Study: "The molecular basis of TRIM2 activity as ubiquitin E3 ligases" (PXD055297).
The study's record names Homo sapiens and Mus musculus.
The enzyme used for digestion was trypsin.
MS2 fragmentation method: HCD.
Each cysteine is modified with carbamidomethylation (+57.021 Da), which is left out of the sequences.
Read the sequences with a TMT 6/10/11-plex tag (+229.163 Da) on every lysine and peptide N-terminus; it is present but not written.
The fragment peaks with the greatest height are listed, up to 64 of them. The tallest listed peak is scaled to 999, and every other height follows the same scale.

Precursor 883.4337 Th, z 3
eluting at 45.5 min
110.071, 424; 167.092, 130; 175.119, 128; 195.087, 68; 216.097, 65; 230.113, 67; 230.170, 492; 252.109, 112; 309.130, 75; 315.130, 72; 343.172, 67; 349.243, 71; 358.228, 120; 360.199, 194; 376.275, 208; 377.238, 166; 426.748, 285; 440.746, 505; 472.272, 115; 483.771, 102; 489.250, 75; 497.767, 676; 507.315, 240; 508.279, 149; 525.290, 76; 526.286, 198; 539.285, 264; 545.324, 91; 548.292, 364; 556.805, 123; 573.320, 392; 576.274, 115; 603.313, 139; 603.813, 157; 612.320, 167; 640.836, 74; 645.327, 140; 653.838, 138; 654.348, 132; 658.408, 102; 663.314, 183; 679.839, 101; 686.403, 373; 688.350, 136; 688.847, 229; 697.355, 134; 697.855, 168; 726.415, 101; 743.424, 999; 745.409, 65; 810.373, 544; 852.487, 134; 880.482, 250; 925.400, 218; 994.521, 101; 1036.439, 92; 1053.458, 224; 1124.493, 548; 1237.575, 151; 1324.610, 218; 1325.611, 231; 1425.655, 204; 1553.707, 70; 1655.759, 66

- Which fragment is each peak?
  y1: 175.119
y3: 360.199
y5: 576.274
y7: 810.373
y8: 925.400
y9: 1053.458
y10: 1124.493
y11: 1237.575
y12: 1324.610
y13: 1425.655
y14: 1553.707
b1: 358.228
b2: 472.272
b3: 573.320
b4: 686.403
b5: 743.424
b6: 880.482
b6(2+): 440.746
b7: 994.521
b7(2+): 497.767
b8(2+): 548.292
b9(2+): 612.320
y3-NH3: 343.172
y9-NH3: 1036.439
b8-H2O(2+): 539.285
b9-H2O(2+): 603.313
b10-H2O(2+): 653.838
b11-H2O(2+): 697.355
a3: 545.324
a4: 658.408
a6: 852.487
internal GH-CO: 167.092
internal GH: 195.087
internal NT: 216.097
internal TQ: 230.113
internal HN: 252.109
internal GHN: 309.130
internal AQD: 315.130
immonium H: 110.071
tag ion: 230.170
b9-H2O(2+)+i: 603.813
b11-H2O(2+)+i: 697.855
y12+i: 1325.611

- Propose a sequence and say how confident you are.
  QNTLGHNTQTSIAQDFSSEQGR
Chance of being right: 99%

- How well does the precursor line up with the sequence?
  Taking 883.4336 as the calculated m/z, the error equals +0.1 ppm.